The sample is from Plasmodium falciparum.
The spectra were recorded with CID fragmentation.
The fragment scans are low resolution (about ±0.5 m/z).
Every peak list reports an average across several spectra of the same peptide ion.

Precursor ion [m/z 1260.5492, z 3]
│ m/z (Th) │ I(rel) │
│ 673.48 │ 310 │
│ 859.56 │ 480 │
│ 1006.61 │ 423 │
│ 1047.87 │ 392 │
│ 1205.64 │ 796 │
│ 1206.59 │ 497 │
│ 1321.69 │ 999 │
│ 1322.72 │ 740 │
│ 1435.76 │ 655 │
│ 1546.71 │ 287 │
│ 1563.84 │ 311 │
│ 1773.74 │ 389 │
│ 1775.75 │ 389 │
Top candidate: [+42.0106]-S[+79.9663]TK[+42.0106]EETFNNENDIEGNTEEIVDTFDALGLNEK
Confidence: less likely, 20%
Next best: [+42.0106]-ST[+79.9663]K[+42.0106]EETFNNENDIEGNTEEIVDTFDALGLNEK (less likely, 20%); [+42.0106]-STK[+42.0106]EET[+79.9663]FNNENDIEGNTEEIVDTFDALGLNEK (less likely, 15%); another sequence or form (about even, 45%)
Positional isomers that this scan does not fully resolve.
Labelled peaks (first sequence): 673.48: y6 | 859.56: y8 | 1006.61: y9 | 1321.69: y12 | 1563.84: y14 | 1047.87: y19^2 | 1205.64: y11-17 | 1546.71: y14-17 | 1206.59: y11-17 iso1 | 1322.72: y12 iso1